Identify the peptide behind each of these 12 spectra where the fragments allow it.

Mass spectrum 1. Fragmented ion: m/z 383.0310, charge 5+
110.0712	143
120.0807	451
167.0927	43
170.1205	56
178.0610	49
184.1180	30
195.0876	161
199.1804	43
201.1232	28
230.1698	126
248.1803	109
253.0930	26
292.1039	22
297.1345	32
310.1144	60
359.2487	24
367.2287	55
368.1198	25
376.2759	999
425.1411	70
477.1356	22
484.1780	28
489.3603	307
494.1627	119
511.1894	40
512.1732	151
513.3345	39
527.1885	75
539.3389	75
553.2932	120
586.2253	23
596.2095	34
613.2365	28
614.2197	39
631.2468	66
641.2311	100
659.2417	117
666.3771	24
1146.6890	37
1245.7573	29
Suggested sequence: unidentified

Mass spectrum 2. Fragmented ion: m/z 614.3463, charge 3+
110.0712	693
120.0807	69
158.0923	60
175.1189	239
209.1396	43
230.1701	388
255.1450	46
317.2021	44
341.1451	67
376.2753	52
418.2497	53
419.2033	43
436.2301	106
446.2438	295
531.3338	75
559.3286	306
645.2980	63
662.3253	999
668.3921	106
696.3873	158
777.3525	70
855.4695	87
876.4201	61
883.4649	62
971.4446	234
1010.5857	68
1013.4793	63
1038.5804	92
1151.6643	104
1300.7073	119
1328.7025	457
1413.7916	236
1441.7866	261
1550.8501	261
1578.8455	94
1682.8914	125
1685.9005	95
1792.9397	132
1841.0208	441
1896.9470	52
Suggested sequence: [TMT6plex]-GALSRPVMEGALGTPR (prob. 0.60)
Explained peaks:
110.0712	693	?
120.0807	69	?
158.0923	60	y1-NH3
175.1189	239	y1
209.1396	43	?
230.1701	388	tag ion
255.1450	46	y2-NH3
317.2021	44	?
341.1451	67	?
376.2753	52	?
418.2497	53	?
419.2033	43	?
436.2301	106	?
446.2438	295	?
531.3338	75	?
559.3286	306	?
645.2980	63	?
662.3253	999	?
668.3921	106	?
696.3873	158	?
777.3525	70	?
855.4695	87	?
876.4201	61	?
883.4649	62	?
971.4446	234	?
1010.5857	68	?
1013.4793	63	?
1038.5804	92	?
1151.6643	104	?
1300.7073	119	?
1328.7025	457	?
1413.7916	236	?
1441.7866	261	?
1550.8501	261	?
1578.8455	94	?
1682.8914	125	?
1685.9005	95	?
1792.9397	132	?
1841.0208	441	parent
1896.9470	52	?

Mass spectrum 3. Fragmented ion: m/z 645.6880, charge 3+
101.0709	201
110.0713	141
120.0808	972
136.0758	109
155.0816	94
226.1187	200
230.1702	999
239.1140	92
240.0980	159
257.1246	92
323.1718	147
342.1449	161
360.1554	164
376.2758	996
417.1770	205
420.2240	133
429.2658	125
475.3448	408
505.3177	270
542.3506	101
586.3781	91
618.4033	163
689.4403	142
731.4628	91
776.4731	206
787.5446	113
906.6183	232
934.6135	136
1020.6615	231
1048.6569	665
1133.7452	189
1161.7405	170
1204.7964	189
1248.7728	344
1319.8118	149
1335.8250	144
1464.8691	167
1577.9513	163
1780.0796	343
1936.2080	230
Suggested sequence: unassigned

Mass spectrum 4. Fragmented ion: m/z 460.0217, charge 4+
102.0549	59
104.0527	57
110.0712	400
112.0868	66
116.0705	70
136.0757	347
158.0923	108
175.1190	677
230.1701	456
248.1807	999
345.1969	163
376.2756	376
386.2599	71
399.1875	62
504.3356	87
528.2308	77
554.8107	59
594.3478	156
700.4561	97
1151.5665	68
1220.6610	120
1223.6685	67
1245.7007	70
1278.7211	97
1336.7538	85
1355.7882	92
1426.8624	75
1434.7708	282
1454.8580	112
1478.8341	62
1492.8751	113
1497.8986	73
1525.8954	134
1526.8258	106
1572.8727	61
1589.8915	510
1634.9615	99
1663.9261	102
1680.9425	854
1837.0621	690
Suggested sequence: unassigned

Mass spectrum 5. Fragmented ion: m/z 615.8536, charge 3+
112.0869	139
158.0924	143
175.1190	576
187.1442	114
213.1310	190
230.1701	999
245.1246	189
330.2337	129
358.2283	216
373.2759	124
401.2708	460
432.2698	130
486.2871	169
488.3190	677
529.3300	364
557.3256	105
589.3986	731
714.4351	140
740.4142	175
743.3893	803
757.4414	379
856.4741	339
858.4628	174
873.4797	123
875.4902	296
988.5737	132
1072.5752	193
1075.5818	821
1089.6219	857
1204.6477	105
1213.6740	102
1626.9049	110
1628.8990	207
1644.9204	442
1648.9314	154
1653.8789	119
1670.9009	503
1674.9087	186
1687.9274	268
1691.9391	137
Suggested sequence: no reliable match

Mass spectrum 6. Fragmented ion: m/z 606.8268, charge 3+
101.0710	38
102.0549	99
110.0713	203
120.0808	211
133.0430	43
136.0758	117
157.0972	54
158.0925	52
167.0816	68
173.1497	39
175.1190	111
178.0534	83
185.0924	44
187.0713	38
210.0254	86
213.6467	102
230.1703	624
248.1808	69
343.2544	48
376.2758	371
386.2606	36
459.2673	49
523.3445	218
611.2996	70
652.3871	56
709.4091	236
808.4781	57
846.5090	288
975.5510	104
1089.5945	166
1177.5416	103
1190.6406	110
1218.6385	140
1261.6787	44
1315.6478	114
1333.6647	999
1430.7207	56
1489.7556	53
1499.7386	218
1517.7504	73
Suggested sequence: no confident match

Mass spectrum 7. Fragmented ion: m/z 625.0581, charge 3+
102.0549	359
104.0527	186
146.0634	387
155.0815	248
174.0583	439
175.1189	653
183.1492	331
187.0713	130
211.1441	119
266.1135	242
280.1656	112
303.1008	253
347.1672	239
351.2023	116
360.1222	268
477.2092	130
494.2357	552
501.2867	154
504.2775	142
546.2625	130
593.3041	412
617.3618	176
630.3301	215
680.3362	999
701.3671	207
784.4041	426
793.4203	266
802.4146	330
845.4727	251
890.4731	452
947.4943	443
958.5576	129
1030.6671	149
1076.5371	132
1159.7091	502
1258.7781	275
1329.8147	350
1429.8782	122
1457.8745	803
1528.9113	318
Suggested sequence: unidentified

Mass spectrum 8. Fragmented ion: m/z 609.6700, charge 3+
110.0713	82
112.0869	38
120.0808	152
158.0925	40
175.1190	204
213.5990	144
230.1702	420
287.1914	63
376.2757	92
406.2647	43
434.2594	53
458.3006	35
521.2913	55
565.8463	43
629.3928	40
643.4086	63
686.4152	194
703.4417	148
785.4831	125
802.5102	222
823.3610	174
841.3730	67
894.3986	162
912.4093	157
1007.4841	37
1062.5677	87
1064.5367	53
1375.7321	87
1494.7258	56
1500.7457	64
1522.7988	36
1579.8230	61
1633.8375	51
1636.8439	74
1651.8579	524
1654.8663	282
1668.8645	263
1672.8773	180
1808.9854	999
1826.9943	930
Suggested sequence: unknown

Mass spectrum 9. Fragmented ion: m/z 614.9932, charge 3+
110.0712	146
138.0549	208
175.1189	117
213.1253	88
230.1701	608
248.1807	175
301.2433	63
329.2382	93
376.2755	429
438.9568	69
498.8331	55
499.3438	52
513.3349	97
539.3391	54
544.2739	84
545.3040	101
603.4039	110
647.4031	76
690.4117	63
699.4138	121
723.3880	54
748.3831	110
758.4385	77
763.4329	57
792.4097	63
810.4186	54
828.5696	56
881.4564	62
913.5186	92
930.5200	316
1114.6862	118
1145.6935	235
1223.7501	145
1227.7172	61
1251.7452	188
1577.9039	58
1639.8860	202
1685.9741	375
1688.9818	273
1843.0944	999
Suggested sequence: no confident match

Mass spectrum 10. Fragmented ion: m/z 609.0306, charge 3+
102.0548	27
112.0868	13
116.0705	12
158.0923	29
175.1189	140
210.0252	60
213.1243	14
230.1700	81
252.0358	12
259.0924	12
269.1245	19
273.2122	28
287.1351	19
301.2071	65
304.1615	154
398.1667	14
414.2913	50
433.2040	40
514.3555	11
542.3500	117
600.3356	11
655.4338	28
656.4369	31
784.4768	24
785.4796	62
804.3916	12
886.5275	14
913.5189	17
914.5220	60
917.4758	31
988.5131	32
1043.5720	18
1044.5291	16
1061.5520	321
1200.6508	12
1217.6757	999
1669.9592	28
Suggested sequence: [TMT6plex]-ALQK[TMT6plex]SPGPQRER (prob. 0.70)
Explained peaks:
102.0548	27	imm. E
112.0868	13	imm. R-NH3
116.0705	12	?
158.0923	29	y1-NH3
175.1189	140	y1
210.0252	60	?
213.1243	14	?
230.1700	81	tag ion
252.0358	12	?
259.0924	12	?
269.1245	19	?
273.2122	28	a1
287.1351	19	y2-NH3
301.2071	65	b1
304.1615	154	y2
398.1667	14	?
414.2913	50	b2
433.2040	40	?
514.3555	11	a3
542.3500	117	b3
600.3356	11	?
655.4338	28	?
656.4369	31	?
784.4768	24	?
785.4796	62	?
804.3916	12	?
886.5275	14	?
913.5189	17	?
914.5220	60	?
917.4758	31	?
988.5131	32	?
1043.5720	18	?
1044.5291	16	?
1061.5520	321	?
1200.6508	12	?
1217.6757	999	?
1669.9592	28	?

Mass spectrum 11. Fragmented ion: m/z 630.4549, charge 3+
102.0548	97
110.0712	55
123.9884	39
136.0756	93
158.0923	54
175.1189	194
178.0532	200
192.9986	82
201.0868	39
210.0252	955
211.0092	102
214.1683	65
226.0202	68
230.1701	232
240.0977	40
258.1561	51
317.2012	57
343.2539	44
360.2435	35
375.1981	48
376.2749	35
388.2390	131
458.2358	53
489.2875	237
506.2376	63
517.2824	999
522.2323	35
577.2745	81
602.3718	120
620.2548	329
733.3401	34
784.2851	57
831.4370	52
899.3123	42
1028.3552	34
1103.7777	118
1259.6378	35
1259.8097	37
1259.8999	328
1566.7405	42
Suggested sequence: no reliable match

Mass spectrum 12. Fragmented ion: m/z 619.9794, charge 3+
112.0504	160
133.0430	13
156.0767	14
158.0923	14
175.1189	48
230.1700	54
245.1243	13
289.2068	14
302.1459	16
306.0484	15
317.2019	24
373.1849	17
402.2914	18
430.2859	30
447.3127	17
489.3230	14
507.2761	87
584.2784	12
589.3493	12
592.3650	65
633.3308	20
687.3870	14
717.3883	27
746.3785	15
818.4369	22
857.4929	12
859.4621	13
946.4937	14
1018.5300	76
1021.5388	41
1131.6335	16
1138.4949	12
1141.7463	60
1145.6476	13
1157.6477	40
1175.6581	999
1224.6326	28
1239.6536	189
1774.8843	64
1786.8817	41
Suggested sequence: not identified

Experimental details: Organism(s): Homo sapiens. Cleaved with trypsin. The mass spectrometer was Q Exactive HF-X. Fragment peaks have been charge-reduced to 1+ wherever their charge could be determined.